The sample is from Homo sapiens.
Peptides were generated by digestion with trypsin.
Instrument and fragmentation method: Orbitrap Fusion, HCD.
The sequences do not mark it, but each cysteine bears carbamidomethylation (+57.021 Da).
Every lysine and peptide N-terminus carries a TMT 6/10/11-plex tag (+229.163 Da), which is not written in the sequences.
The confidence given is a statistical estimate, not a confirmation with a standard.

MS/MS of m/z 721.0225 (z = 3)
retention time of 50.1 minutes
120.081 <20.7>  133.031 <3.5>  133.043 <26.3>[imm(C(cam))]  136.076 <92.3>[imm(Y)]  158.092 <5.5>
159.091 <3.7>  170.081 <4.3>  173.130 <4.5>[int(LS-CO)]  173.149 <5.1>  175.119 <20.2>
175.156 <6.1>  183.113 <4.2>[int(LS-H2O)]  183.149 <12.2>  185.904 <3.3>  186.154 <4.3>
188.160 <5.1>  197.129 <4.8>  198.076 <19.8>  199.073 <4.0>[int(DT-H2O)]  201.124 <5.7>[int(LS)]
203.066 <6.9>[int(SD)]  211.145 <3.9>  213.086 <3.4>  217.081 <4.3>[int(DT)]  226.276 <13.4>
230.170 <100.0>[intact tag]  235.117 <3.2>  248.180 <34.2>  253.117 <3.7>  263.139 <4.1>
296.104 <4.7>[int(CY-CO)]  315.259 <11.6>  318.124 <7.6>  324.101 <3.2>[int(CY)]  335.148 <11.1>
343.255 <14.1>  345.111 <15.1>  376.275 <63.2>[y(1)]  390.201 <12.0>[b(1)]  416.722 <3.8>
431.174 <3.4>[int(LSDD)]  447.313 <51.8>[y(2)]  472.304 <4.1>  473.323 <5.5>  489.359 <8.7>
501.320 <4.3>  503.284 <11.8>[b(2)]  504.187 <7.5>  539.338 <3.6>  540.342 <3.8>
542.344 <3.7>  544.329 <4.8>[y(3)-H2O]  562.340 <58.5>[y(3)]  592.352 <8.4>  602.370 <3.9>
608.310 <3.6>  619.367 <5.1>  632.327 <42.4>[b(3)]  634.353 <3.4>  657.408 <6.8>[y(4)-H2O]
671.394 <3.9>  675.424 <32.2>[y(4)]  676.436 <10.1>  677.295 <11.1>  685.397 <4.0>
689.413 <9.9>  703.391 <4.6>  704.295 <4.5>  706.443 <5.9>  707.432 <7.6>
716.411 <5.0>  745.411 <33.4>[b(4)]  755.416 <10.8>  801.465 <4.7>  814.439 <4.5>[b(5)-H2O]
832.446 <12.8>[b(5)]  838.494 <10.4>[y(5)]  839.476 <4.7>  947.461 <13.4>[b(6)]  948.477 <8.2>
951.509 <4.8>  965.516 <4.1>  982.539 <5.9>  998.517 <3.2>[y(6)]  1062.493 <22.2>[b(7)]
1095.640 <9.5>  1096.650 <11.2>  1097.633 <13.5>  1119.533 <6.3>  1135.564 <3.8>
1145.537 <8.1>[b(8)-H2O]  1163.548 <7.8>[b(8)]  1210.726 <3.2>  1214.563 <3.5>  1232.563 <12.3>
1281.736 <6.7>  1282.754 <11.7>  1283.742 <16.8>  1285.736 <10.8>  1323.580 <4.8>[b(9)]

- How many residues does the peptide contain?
  The peptide has 14 residues.

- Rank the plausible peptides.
  CLELSDDTCYLDAK [99%]

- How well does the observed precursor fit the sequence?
  A theoretical m/z of 721.0234 puts the error at -1.3 ppm.